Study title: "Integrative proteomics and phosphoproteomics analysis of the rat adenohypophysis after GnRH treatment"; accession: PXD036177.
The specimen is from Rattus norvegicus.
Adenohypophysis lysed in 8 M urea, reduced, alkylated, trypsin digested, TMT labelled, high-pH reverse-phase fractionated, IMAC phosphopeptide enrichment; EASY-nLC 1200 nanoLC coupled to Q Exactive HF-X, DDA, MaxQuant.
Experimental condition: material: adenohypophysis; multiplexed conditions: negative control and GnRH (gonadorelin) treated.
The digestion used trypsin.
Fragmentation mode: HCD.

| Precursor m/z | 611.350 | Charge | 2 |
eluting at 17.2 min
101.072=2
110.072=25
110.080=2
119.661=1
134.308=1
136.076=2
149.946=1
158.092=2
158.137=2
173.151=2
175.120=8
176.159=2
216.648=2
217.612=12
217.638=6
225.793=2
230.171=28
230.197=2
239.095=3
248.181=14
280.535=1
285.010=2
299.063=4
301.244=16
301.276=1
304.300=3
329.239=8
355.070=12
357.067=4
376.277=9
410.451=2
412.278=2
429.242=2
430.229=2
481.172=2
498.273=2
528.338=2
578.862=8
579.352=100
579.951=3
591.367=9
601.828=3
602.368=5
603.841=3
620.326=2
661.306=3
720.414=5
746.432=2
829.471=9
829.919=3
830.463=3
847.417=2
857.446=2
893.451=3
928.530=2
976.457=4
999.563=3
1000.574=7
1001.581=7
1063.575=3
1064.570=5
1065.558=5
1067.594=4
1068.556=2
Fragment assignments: y1 (376.277); y3 (602.368); y5 (746.432); y6 (893.451); b1 (329.239); b4 (620.326); b2-64 (412.278); a1 (301.244); p-64^2 (579.352); intact tag (230.171)
Candidate: [TMT6plex]-VM[Oxidation]GSPEK[TMT6plex]
Assignment confidence: 90%
Lower-ranked matches: nothing close
Mods: a TMT 6/10/11-plex tag on the N-terminus, oxidation on M2 and a TMT 6/10/11-plex tag on K7 | Calculated mass: 1220.6841 Da | Explained intensity: 44% | Backbone bonds with an ion: 4 of 6 | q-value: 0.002 | Protein match: Vacuolar protein sorting 13 homolog C (Vps13c, A0A8I5ZMR7) | Taxon: Rattus norvegicus | Observed mass: 1220.685 Da